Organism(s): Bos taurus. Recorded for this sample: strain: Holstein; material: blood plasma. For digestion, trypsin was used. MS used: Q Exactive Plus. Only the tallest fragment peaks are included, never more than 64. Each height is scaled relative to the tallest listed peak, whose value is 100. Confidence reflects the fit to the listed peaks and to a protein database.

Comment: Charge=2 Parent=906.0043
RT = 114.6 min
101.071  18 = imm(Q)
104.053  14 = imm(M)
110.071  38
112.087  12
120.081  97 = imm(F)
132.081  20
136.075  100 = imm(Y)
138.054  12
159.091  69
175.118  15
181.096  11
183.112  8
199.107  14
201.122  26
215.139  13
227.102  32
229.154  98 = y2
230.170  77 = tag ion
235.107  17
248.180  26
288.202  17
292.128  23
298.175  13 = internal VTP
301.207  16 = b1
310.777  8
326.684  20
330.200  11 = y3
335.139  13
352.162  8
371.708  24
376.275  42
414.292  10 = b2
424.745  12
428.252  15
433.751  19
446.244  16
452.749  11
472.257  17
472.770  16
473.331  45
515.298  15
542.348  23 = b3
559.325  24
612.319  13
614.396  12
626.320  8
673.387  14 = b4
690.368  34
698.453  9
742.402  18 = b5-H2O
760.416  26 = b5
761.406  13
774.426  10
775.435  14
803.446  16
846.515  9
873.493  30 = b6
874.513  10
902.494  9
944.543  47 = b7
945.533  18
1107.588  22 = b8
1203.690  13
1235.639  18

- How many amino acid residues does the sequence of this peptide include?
  It contains 14 residues.

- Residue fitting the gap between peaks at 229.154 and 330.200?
  Peak-to-peak difference 101.046; matches threonine (T), residue mass 101.048.

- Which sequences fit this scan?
  [TMT6plex]-ALQMSLAYQFVTPL
Est. probability: 0.99

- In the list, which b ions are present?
  b1, b2, b3, b4, b5, b6, b7 and b8.

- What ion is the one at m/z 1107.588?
  m/z 1107.588 corresponds to b8, i.e. the first 8 residues (ALQMSLAY), charge 1+.

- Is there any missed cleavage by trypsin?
  There are none.